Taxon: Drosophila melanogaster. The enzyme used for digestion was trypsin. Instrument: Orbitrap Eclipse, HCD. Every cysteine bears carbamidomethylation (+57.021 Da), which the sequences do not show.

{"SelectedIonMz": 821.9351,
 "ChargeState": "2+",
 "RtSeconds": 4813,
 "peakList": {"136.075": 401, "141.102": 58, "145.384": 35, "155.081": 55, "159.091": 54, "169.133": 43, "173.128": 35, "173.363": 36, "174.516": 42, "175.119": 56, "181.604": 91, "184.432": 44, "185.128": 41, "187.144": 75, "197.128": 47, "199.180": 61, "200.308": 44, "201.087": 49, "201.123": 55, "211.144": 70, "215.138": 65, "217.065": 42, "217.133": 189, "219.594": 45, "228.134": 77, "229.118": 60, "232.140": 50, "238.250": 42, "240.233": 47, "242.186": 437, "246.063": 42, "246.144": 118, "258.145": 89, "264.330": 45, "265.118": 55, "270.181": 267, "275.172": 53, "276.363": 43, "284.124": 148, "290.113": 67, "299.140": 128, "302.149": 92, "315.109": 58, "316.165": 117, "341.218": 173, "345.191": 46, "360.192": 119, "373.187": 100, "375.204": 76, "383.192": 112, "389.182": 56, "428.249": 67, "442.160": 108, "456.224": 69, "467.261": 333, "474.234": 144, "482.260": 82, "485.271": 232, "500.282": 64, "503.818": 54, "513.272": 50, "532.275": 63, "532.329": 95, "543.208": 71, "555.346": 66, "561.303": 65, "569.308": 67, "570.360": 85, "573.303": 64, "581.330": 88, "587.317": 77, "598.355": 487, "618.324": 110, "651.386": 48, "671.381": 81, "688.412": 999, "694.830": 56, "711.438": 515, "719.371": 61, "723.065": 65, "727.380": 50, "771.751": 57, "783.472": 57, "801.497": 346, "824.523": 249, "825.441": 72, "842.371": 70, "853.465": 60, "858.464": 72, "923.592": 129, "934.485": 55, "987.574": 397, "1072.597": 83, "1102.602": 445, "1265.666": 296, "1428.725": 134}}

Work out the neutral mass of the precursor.
1641.856 Da, the result of (m/z minus 1.00728) times 2.

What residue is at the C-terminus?
R, that is, arginine.

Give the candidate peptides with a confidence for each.
ITYYDWLPLFVGR (0.99)

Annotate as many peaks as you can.
175.119 y1, 232.140 y2, 688.412 y6, 801.497 y7, 987.574 y8, 1102.602 y9, 1265.666 y10, 1428.725 y11, 215.138 b2, 842.371 b6, 671.381 y6-NH3, 197.128 b2-H2O, 360.192 b3-H2O, 187.144 a2, 442.160 internal YYD, 543.208 internal TYYD, 136.075 imm Y, 159.091 imm W

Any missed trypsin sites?
No site was missed.